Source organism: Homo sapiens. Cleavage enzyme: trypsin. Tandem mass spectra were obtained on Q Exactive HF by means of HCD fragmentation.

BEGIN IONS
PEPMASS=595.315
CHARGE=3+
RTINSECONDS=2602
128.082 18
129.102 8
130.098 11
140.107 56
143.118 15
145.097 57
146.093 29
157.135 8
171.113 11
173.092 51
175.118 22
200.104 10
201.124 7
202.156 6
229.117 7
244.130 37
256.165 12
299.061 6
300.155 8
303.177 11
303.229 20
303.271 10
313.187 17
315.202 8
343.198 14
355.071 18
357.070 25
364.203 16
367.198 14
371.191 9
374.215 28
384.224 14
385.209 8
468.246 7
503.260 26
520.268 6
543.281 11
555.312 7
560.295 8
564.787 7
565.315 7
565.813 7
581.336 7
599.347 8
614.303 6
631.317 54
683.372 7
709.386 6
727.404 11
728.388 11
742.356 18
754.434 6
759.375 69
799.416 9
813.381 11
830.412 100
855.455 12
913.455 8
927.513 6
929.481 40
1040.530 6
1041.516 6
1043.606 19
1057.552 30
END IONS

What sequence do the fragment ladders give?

The neutral mass is 1782.923 Da for the 3+ precursor at m/z 595.315.

The y series goes from the C-terminus, and its starting value is water plus a proton (19.018):
y1 175.118: +156.100 = R
y2 303.177: +128.059 = Q
y3 374.215: +71.038 = A
y4 503.260: +129.045 = E
y5 631.317: +128.057 = Q
y6 759.375: +128.058 = Q
y7 830.412: +71.037 = A
y8 929.481: +99.069 = V
From: last y ion; to: whole peptide (MH+); difference: 854.45 = a stretch of undetermined residues

Here is the b series, read from the N-terminus and starting from a proton (1.007):
b2 173.092: +172.085 = a gap consistent with A + T
b3 244.130: +71.038 = A
b4 343.198: +99.068 = V
b6 543.281: +200.083 = a gap consistent with A + E
b? 727.404: +184.123 = a gap consistent with A + L/I
b? 855.455: +128.051 = Q

Result: <172.085>AV<200.083><184.123>QVAQQEAQR, incomplete where a mass is shown.

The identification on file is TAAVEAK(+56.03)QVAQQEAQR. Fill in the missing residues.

172.085: TA, 172.085 by calculation
200.083: EA, 200.080 by calculation
184.123: K(+56.03), 184.121 by calculation
The peptide's calculated mass is 1782.922 Da.

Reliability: fairly high, 90%
Marked peaks:
mz,ion
175.118,y1+
303.177,y2+
374.215,y3+
503.260,y4+
631.317,y5+
759.375,y6+
830.412,y7+
929.481,y8+
173.092,b2+
244.130,b3+
343.198,b4+
543.281,b6+
727.404,b7+
364.203,b7++
855.455,b8+
742.356,y6-NH3+
813.381,y7-NH3+
520.268,y9-H2O++
709.386,b7-H2O+
145.097,a2+
315.202,a4+
143.118,int. AV-CO
171.113,int. AV
200.104,int. AQ
201.124,int. VE-CO
229.117,int. VE
256.165,int. AK(+56.03)
300.155,int. AVE
313.187,int. K(+56.03)Q
367.198,int. EAK(+56.03)-H2O
371.191,int. AAVE
384.224,int. AK(+56.03)Q
385.209,int. EAK(+56.03)